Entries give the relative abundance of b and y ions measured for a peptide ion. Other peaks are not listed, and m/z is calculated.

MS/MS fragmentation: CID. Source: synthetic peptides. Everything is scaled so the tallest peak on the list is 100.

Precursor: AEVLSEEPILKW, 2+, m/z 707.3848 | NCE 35
- 201.087 [2] [b2]
- 205.097 [5] [y1]
- 300.155 [16] [b3]
- 333.192 [59] [y2]
- 393.231 [1] [y6^2+]
- 413.239 [10] [b4]
- 446.276 [18] [y3]
- 457.753 [1] [y7^2+]
- 500.271 [6] [b5]
- 501.269 [1] [y8^2+]
- 559.360 [2] [y4]
- 605.340 [9] [b11^2+]
- 629.314 [9] [b6]
- 656.413 [45] [y5]
- 671.866 [1] [y11^2+]
- 758.357 [26] [b7]
- 785.456 [18] [y6]
- 855.409 [2] [b8]
- 914.498 [18] [y7]
- 968.494 [24] [b9]
- 1001.530 [55] [y8]
- 1081.578 [100] [b10]
- 1114.614 [18] [y9]
- 1209.672 [56] [b11]
- 1213.683 [7] [y10]
- 1342.725 [1] [y11]

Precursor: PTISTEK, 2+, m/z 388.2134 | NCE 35
- 147.113 [9] [y1]
- 199.108 [27] [b2]
- 276.155 [3] [y2]
- 289.163 [2] [y5^2+]
- 312.192 [2] [b3]
- 339.687 [1] [y6^2+]
- 377.203 [4] [y3]
- 399.224 [1] [b4]
- 464.235 [29] [y4]
- 500.271 [2] [b5]
- 577.319 [100] [y5]
- 629.314 [6] [b6]
- 678.367 [52] [y6]

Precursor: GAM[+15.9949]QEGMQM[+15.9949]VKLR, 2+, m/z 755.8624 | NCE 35
- 276.101 [3] [b3]
- 288.203 [5] [y2]
- 404.160 [1] [b4]
- 416.298 [9] [y3]
- 461.254 [1] [y7^2+]
- 489.765 [1] [y8^2+]
- 515.366 [7] [y4]
- 533.202 [5] [b5]
- 554.286 [1] [y9^2+]
- 590.224 [2] [b6]
- 612.265 [1] [b11^2+]
- 618.315 [4] [y10^2+]
- 662.402 [7] [y5]
- 668.807 [2] [b12^2+]
- 691.833 [100] [y11^2+]
- 721.264 [4] [b7]
- 727.352 [5] [y12^2+]
- 790.460 [8] [y6]
- 849.323 [2] [b8]
- 921.501 [4] [y7]
- 978.522 [29] [y8]
- 996.358 [2] [b9]
- 1095.427 [5] [b10]
- 1107.565 [8] [y9]
- 1223.522 [2] [b11]
- 1235.624 [5] [y10]
- 1336.606 [6] [b12]
- 1382.659 [1] [y11]

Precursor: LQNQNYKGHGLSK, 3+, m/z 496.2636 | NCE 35
- 147.113 [1] [y1]
- 234.145 [1] [y2]
- 242.150 [15] [b2]
- 271.158 [1] [y5^2+]
- 299.669 [1] [y6^2+]
- 347.229 [2] [y3]
- 356.193 [2] [b3]
- 363.716 [4] [y7^2+]
- 404.250 [2] [y4]
- 484.251 [39] [b4]
- 502.270 [1] [y9^2+]
- 541.309 [2] [y5]
- 542.270 [1] [b9^2+]
- 566.299 [3] [y10^2+]
- 598.294 [5] [b5]
- 598.331 [5] [y6]
- 623.320 [100] [y11^2+]
- 627.323 [2] [b11^2+]
- 670.839 [4] [b12^2+]
- 687.350 [17] [y12^2+]
- 726.426 [2] [y7]
- 761.358 [3] [b6]
- 889.453 [1] [b7]
- 889.489 [1] [y8]
- 946.474 [1] [b8]
- 1003.532 [1] [y9]
- 1131.591 [1] [y10]
- 1140.554 [1] [b10]

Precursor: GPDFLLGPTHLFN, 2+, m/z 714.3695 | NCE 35
- 270.108 [4] [b3]
- 280.129 [4] [y2]
- 364.690 [1] [y6^2+]
- 393.201 [1] [y7^2+]
- 393.213 [1] [y3]
- 417.177 [4] [b4]
- 449.743 [4] [y8^2+]
- 506.285 [4] [y9^2+]
- 518.267 [2] [b10^2+]
- 530.261 [19] [b5]
- 530.272 [19] [y4]
- 574.809 [6] [b11^2+]
- 579.819 [3] [y10^2+]
- 631.320 [3] [y5]
- 637.332 [2] [y11^2+]
- 643.345 [58] [b6]
- 648.343 [93] [b12^2+]
- 700.366 [27] [b7]
- 728.373 [27] [y6]
- 785.394 [100] [y7]
- 797.419 [1] [b8]
- 898.467 [45] [b9]
- 898.478 [45] [y8]
- 1011.562 [14] [y9]
- 1035.526 [7] [b10]
- 1148.610 [16] [b11]
- 1158.631 [4] [y10]
- 1273.658 [1] [y11]
- 1295.678 [14] [b12]